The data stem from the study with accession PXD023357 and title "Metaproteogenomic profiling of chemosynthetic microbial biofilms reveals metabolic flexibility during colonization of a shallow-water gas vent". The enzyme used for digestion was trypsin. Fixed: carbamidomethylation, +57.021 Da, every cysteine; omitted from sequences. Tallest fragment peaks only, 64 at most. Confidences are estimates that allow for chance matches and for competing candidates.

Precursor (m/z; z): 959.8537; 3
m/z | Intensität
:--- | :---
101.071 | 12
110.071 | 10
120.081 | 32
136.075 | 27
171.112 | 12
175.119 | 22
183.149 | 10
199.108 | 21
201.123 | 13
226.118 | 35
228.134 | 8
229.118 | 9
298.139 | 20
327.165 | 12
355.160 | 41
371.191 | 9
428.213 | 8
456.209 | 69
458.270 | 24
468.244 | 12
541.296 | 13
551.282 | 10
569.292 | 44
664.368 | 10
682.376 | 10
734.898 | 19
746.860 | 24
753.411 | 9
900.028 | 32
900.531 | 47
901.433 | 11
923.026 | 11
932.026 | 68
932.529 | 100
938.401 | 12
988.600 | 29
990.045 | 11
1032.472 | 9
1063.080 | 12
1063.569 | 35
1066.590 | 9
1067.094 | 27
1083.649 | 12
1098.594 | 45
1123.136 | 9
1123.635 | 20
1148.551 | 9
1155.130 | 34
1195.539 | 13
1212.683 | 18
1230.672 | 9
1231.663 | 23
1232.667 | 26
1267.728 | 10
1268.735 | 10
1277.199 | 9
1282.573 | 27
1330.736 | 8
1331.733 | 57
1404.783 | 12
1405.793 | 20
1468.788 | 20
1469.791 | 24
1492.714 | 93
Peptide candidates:
1. TPQEILAFDPALLHTM[+15.9949]GITQLLSPVR - very strong
Formula: C130H213N33O38S
Monoisotopic mass: 2876.5470 Da
Matched intensity: 69%
Cleavages seen: 12 of 25
Ions assigned:
mz,ion
175.119,y(1)+ +R
458.270,y(4)+ +SPV
1083.649,y(10)+
1331.733,y(12)+ +TM[+15.9949]
1468.788,y(13)+ +H
734.898,y(13)++
932.026,y(17)++
1063.080,y(19)++ +FD
1098.594,y(20)++ +A
1155.130,y(21)++ +L
199.108,b(2)+ +TP
327.165,b(3)+ +Q
456.209,b(4)+ +E
569.292,b(5)+ +I
682.376,b(6)+ +L
753.411,b(7)+ +A
1212.683,y(11)-H2O+
1267.728,y(12)-CH4SO+
1404.783,y(13)-CH4SO+
900.028,y(17)-CH4SO++
923.026,y(17)-H2O++
1066.590,y(20)-CH4SO++
1123.136,y(21)-CH4SO++
551.282,b(5)-H2O+
664.368,b(6)-H2O+
171.112,a(2)+
428.213,a(4)+
541.296,a(5)+
201.123,int. LS
226.118,int. PQ
355.160,int. PQE
371.191,int. QEI
468.244,int. PQEI
101.071,imm Q
110.071,imm H
120.081,imm F
900.531,y(17)-CH4SO++ 13C
932.529,y(17)++ 13C
1123.635,y(21)-CH4SO++ 13C
1268.735,y(12)-CH4SO+ 13C
1405.793,y(13)-CH4SO+ 13C
1469.791,y(13)+ 13C